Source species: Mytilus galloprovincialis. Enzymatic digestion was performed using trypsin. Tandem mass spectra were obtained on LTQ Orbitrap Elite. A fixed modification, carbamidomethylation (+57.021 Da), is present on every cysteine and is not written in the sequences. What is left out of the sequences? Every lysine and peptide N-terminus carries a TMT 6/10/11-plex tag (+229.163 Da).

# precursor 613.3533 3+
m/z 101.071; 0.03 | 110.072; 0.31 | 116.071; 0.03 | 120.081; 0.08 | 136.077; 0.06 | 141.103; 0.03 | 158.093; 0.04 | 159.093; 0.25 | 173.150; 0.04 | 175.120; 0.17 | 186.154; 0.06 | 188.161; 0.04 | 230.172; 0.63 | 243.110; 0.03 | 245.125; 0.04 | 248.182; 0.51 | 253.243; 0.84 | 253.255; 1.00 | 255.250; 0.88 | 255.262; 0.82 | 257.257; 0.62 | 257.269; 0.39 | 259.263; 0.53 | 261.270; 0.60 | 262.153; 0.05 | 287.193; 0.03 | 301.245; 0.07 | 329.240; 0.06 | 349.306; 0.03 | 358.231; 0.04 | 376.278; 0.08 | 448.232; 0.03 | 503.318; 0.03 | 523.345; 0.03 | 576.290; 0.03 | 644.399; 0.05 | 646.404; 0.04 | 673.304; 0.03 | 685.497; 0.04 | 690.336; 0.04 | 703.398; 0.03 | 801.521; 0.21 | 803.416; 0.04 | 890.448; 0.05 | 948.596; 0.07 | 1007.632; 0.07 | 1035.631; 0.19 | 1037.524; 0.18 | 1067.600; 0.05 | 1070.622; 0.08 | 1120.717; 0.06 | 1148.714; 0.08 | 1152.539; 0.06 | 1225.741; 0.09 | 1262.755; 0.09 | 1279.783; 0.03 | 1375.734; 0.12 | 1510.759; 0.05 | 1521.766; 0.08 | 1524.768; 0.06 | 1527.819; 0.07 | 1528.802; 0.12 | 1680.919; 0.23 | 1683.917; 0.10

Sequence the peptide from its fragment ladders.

The 3+ precursor at m/z 613.3533 corresponds to a neutral mass of 1837.038 Da.

y ions: C-terminus first, starting mass water plus a proton (19.018):
y1 175.120: +156.102 = R
y2 262.153: +87.033 = S
y3 448.232: +186.079 = W
y4 576.290: +128.058 = Q
y5 690.336: +114.046 = N
y6 803.416: +113.080 = L/I
y7 890.448: +87.032 = S
y8 1037.524: +147.076 = F
y9 1152.539: +115.015 = D
Remainder from the last y ion to MH+: 685.51 = tentatively K(+229.16) + V, after taking off the terminal +229.16, order unknown

b ladder, read from the N-terminal end, beginning with a proton (1.007):
b1 329.240: +328.233 = V with the terminal +229.16
b3 801.521: +472.281 = tentatively D + K(+229.16), order unknown
b4 948.596: +147.075 = F
b5 1035.631: +87.035 = S
b6 1148.714: +113.083 = L/I
b7 1262.755: +114.041 = N

b 329.240 plus y 1152.539 differs from the neutral mass plus two protons by 357.27 = K(+229.16)

Spectrum assigned to VKDFSLNQWSR (calc. 1837.025 Da). Note that the steps do not separate L from I.

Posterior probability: 99%
Peak identities:
230.17 → whole tag
159.09 → immonium W
801.52 → b3
1035.63 → b5
1037.52 → y8
175.12 → y1
1262.76 → b7
1148.71 → b6
120.08 → immonium F
1007.63 → a5
948.60 → b4
301.25 → a1
329.24 → b1
1152.54 → y9
1120.72 → a6
890.45 → y7
262.15 → y2
803.42 → y6
158.09 → y1-NH3
245.13 → y2-NH3
690.34 → y5
101.07 → immonium Q
576.29 → y4
448.23 → y3
673.30 → y5-NH3